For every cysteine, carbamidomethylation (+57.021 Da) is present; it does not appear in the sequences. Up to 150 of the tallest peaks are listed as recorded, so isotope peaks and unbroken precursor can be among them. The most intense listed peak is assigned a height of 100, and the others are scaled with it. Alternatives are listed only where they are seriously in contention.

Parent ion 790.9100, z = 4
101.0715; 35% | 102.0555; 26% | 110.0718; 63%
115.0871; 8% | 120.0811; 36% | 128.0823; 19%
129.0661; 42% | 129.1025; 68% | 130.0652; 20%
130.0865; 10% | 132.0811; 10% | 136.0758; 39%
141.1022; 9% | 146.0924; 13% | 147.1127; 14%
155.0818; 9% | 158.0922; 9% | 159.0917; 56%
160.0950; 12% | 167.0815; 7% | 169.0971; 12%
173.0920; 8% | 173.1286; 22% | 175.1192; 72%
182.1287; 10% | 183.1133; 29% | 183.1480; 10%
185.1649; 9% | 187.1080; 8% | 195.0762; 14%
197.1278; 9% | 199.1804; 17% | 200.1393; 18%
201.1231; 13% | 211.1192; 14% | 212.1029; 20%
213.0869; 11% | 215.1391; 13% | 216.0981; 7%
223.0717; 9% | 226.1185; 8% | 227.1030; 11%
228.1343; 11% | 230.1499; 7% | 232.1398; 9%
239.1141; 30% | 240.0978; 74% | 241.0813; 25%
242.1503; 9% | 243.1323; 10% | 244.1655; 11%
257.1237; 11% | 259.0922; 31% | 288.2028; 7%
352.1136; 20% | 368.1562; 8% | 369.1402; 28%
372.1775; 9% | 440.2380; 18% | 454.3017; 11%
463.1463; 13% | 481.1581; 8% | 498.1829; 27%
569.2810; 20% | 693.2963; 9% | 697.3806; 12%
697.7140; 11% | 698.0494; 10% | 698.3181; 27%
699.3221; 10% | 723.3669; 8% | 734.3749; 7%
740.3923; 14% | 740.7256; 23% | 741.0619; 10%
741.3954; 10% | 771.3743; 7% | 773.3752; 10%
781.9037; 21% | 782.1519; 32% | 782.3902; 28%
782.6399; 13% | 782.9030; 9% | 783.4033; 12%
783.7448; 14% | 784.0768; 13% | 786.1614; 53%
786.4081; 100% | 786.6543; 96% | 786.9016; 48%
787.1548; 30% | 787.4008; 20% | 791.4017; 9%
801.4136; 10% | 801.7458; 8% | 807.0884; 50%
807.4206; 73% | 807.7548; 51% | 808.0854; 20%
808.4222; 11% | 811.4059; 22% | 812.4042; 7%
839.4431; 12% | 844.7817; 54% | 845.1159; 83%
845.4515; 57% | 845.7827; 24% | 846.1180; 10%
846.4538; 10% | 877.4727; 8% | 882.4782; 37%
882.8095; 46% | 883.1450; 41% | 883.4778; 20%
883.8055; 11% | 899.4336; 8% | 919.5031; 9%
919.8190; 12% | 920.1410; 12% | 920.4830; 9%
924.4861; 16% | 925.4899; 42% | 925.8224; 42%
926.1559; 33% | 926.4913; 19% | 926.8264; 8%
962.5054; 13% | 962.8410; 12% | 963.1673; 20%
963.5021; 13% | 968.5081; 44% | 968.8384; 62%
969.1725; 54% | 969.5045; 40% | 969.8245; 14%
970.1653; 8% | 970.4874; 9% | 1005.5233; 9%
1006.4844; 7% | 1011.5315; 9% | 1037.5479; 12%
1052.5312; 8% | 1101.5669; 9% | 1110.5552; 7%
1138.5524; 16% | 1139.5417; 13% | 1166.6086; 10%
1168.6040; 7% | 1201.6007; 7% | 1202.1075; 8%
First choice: QQEELLAEENQRLREQLQLLEEQHR selected as M+1
ID confidence: 0.90
Modified residues: none; Molecular formula: C132H219N43O47; Explained intensity: 63%; Bonds covered: 14 of 24; Protein match: Plectin (PLEC, Q15149); Protein positions: 2719-2743; Observed mass: 3159.611 Da (M+1 peak)
Interpreted peaks: 101.0715 = a1, 102.0555 = imm E, 110.0718 = imm H, 158.0922 = y1-NH3, 175.1192 = y1, 215.1391 = internal EL-CO, 239.1141 = b2-H2O, 240.0978 = b2-NH3, 241.0813 = internal EE-H2O, 242.1503 = internal QL, 243.1323 = internal EL, 257.1237 = b2, 259.0922 = internal EE, 368.1562 = b3-H2O, 369.1402 = b3-NH3, 372.1775 = internal EEL, 440.2380 = y3, 498.1829 = b4-NH3, 569.2810 = y4, 697.3806 = y16 3+, 697.7140 = y16 3+ isotope, 698.0494 = y16 3+ 2nd isotope, 698.3181 = y5, 699.3221 = y5 isotope, 723.3669 = b6-H2O, 740.3923 = y17 3+, 740.7256 = y17 3+ isotope, 741.0619 = y17 3+ 2nd isotope, 741.3954 = y17 3+ 3rd isotope, 782.3902 = b13-H2O 2+, 783.4033 = y18 3+, 783.7448 = y18 3+ isotope, 784.0768 = y18 3+ 2nd isotope, 786.1614 = parent-H2O 4+, 786.4081 = parent-NH3 4+, 786.6543 = parent-NH3 4+ isotope, 786.9016 = parent-NH3 4+ 2nd isotope, 787.1548 = parent-NH3 4+ 3rd isotope, 807.0884 = y19 3+, 807.4206 = y19 3+ isotope, 807.7548 = y19 3+ 2nd isotope, 808.0854 = y19 3+ 3rd isotope, 811.4059 = y6, 812.4042 = y6 isotope, 844.7817 = y20 3+, 845.1159 = y20 3+ isotope, 845.4515 = y20 3+ 2nd isotope, 845.7827 = y20 3+ 3rd isotope, 882.4782 = y21 3+, 882.8095 = y21 3+ isotope, 883.1450 = y21 3+ 2nd isotope, 883.4778 = y21 3+ 3rd isotope, 924.4861 = y7, 925.4899 = y22 3+, 925.8224 = y22 3+ isotope, 926.1559 = y22 3+ 2nd isotope, 926.4913 = y22 3+ 3rd isotope, 968.5081 = y23 3+, 968.8384 = y23 3+ isotope, 969.1725 = y23 3+ 2nd isotope, 969.5045 = y23 3+ 3rd isotope, 1101.5669 = y17-NH3 2+, 1166.6086 = b19-NH3 2+, 1201.6007 = y19-NH3 2+, 1202.1075 = y19-NH3 2+ isotope

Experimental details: The origin of the sample is Homo sapiens. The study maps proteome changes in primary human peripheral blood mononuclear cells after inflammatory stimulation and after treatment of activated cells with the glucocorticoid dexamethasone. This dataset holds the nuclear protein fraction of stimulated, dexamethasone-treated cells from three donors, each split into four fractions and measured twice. Sample details: material: peripheral blood mononuclear cells; treatment: inflammatory stimulation plus dexamethasone; extract: nuclear proteins; method: Q Exactive LC-MS/MS. Peptides were generated by digestion with trypsin. Fragmentation | HCD.